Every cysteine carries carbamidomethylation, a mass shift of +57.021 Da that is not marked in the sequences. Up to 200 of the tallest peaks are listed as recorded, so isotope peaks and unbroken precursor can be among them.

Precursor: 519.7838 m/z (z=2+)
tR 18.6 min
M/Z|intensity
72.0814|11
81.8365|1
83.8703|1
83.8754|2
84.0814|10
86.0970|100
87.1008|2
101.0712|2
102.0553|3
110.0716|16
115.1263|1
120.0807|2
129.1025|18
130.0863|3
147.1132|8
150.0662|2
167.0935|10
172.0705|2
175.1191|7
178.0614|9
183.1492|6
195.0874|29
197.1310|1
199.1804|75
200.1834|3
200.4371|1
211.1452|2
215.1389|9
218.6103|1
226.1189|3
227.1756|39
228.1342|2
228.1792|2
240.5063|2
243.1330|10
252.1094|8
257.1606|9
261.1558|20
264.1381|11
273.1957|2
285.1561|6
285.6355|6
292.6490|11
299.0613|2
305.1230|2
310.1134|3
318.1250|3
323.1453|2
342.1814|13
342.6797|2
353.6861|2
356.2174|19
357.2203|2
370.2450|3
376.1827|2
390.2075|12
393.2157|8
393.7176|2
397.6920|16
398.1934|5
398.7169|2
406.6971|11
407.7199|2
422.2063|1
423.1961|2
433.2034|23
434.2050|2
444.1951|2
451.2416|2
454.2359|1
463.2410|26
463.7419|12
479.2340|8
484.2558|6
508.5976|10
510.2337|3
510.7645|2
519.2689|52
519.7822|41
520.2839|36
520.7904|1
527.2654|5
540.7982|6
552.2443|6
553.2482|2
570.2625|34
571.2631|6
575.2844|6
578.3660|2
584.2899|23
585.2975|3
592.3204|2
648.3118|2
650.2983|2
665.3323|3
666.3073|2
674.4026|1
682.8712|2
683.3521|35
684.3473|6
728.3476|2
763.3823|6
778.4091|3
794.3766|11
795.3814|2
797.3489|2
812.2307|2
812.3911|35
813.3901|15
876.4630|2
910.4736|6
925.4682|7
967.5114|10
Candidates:
1. LLELHGDGGK - 99%
Mods: none
Elemental formula: C45H75N13O15
Monoisotopic mass: 1037.5506 Da
Explained intensity: 69%
Protein match: Small ribosomal subunit protein eS1 (PSYICH_LOCUS12057, A0A9P0D2A2)
Position in protein: 231-240
Precursor neutral mass: 1037.553 Da
Stretches of unproven order: none
Identified fragments: 86.0970 [imm L/I] | 199.1804 [a2] | 519.7822 [prec++] | 227.1756 [b2] | 520.2839 [prec++ 13C] | 683.3521 [y7] | 812.3911 [y8] | 570.2625 [y6] | 195.0874 [internal HG] | 463.2410 [y9++] | 433.2034 [y5] | 261.1558 [y3] | 356.2174 [b3] | 129.1025 [y1-H2O] | 397.6920 [y8-H2O++] | 110.0716 [imm H] | 813.3901 [y8 13C] | 342.1814 [y7++] | 463.7419 [y9++ 13C] | 406.6971 [y8++] | 794.3766 [y8-H2O] | 243.1330 [internal LE] | 167.0935 [internal HG-CO] | 84.0814 [imm K-NH3] | 215.1389 [internal LE-CO] | 147.1132 [y1] | 925.4682 [y9] | 571.2631 [y6 13C] | 285.6355 [y6++] | 398.1934 [y8-H2O++ 13C] | 778.4091 [b7] | 200.1834 [a2 13C] | 310.1134 [internal HGD] | 130.0863 [y1-NH3] | 102.0553 [imm E] | 665.3323 [y7-H2O] | 434.2050 [y5 13C] | 228.1792 [b2 13C] | 376.1827 [y4] | 87.1008 [imm L/I 13C] | 357.2203 [b3 13C] | 795.3814 [y8-H2O 13C] | 342.6797 [y7++ 13C] | 423.1961 [internal LHGD] | 454.2359 [y9-H2O++] | 520.7904 [prec++ 13C2]

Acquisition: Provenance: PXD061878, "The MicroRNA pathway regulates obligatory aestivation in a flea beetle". The sample was sourced from Psylliodes chrysocephalus. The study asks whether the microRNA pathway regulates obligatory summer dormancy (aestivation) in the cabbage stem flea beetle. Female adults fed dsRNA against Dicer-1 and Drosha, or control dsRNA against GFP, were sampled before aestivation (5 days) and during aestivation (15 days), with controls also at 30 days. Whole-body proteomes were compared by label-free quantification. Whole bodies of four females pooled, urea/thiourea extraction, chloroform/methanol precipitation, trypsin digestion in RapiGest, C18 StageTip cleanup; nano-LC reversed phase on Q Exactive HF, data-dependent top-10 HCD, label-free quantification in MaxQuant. Sample details: material: whole body, adult females (pool of 4). The peptides come from proteins digested with trypsin. Fragmentation was done with HCD.